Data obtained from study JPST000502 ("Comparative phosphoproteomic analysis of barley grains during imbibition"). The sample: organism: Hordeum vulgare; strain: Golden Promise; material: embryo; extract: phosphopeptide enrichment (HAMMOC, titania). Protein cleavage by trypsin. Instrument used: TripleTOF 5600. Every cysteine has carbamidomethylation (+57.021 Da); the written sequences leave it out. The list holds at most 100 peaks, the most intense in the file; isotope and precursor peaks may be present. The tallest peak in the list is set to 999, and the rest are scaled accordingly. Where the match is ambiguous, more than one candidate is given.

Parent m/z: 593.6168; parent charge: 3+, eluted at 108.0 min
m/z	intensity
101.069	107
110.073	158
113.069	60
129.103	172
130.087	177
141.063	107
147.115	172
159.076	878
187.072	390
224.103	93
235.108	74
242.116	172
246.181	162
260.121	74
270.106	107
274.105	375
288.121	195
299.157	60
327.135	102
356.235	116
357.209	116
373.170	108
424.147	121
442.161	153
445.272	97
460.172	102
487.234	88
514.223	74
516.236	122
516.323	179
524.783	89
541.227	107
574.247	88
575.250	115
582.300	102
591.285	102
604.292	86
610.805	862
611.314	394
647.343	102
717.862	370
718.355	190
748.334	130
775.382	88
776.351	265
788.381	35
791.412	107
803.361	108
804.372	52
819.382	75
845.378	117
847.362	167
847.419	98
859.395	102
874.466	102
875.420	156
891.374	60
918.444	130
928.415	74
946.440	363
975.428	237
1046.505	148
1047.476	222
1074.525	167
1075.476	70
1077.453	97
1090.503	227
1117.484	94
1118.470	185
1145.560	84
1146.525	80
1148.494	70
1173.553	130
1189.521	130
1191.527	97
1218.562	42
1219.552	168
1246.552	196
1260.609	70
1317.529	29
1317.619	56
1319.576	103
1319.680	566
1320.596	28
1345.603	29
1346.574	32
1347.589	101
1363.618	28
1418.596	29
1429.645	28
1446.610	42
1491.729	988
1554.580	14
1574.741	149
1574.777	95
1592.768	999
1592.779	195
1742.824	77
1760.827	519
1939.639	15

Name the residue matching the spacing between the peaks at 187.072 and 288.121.
It works out to 101.049, which fits threonine (T) (residue mass 101.048).

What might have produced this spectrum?
DATGDVGDRTGSMAAQVK
Confidence: very strong
Other contenders: none found

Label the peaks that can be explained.
129.10 y1-H2O+; 130.09 y1-NH3+; 147.12 y1+; 159.08 a2+; 187.07 b2+; 246.18 y2+; 260.12 a3+; 270.11 b3-H2O+; 274.11 TGD internal; 288.12 b3+; 327.14 b4-H2O+; 357.21 y3-NH3+; 442.16 b5-H2O+; 445.27 y4+; 460.17 b5+; 514.22 b11-H2O++; 516.32 y5+; 524.78 y10++; 541.23 b6-H2O+; 582.30 y11++; 610.81 y12++; 647.34 y6+; 717.86 y14++; 788.38 y16-NH3++; 791.41 y8+; 874.47 y9-H2O+; 875.42 y9-NH3+; 1145.56 y11-H2O+; 1317.53 b14-NH3+; 1319.68 y13+; 1491.73 y15+; 1574.78 y16-H2O+; 1592.77 y16+